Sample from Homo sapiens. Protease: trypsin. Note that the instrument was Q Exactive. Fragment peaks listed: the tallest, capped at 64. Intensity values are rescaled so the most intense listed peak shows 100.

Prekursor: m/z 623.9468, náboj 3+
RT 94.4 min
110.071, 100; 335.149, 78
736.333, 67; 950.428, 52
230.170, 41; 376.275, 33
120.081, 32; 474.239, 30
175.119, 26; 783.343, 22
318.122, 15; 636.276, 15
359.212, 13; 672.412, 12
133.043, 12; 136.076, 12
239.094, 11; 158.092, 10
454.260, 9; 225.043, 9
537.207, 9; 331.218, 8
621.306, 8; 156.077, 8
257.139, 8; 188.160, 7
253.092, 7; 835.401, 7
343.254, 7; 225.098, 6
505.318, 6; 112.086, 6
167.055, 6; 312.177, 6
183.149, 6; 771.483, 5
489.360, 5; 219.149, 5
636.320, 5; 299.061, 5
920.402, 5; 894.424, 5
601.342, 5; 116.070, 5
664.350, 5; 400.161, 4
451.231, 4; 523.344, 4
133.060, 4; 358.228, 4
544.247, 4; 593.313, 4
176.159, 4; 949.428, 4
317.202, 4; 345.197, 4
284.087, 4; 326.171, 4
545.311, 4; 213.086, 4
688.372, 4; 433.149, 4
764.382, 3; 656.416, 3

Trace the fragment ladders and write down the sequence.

Precursor m/z 623.9468 at 3+ works out to 1868.819 Da neutral mass.

Series: y; read from: C-terminus; start: water plus a proton (19.018):
y1 175.119: +156.101 = R
y2 335.149: +160.030 = C(+57.02)
y4 537.207: +202.058 = a gap (could be A + M, or D + S, in either order)
y5 636.276: +99.069 = V
y6 783.343: +147.067 = F
y7 920.402: +137.059 = H
Delta mass, final y ion to intact peptide (MH+): 949.42 = residues left unassigned

b ladder from the N-terminus, baseline proton = 1.007:
b1 359.212: +358.205 = E with the terminal +229.16
b2 474.239: +115.027 = D
b3 621.306: +147.067 = F
b4 736.333: +115.027 = D
b5 835.401: +99.068 = V
b6 950.428: +115.027 = D

Partial sequence: (tmt)-EDFDVDHFV(202.058 Da)C(cam)R.

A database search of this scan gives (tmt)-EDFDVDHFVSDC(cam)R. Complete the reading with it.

Gap 202.058 -> SD (202.059)
The peptide's calculated mass is 1868.820 Da.

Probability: 0.99
What each peak is: 110.071 (imm(H)), 335.149 (y2), 736.333 (b4), 950.428 (b6), 230.170 (cleaved tag), 120.081 (imm(F)), 474.239 (b2), 175.119 (y1), 783.343 (y6), 318.122 (y2-NH3), 636.276 (y5), 359.212 (b1), 133.043 (imm(C(cam))), 158.092 (y1-NH3), 537.207 (y4), 331.218 (a1), 621.306 (b3), 253.092 (int DH), 835.401 (b5), 225.098 (int DH-CO), 112.086 (imm(R-NH3)), 920.402 (y7), 400.161 (int DHF), 544.247 (b7++), 593.313 (a3), 433.149 (y3-NH3)